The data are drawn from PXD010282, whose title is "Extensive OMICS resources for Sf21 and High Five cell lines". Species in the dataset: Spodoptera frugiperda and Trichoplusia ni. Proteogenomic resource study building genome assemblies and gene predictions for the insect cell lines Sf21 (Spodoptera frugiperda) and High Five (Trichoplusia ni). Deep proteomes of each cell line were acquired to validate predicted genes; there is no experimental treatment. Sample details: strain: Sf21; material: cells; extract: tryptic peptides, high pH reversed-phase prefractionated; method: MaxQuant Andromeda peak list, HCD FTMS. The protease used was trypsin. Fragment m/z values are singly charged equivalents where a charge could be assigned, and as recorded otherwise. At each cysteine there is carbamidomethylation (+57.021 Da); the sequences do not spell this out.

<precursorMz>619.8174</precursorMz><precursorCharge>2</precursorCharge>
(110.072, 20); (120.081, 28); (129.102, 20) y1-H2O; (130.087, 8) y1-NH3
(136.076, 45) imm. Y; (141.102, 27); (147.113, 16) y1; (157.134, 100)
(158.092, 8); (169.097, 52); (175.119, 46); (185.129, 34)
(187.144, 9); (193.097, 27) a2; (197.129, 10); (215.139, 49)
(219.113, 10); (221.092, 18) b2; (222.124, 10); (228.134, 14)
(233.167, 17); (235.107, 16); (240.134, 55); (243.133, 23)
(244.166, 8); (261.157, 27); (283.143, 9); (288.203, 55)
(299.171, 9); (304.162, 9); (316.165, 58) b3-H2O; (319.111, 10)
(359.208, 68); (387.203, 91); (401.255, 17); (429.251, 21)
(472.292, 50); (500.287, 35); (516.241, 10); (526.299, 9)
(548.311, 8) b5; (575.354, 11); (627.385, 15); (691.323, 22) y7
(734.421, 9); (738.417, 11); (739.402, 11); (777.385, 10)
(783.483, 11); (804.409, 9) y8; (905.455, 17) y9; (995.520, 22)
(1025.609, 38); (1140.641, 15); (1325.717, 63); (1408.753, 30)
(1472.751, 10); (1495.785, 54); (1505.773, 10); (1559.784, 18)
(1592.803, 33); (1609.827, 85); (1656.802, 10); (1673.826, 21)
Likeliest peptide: GYLTLATDEAGK, 90%
PTMs: none | Share of listed intensity explained: 15% | Cleavages seen: 5 of 11 | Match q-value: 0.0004 | Stretches of unproven order: G1-Y2, A6-G11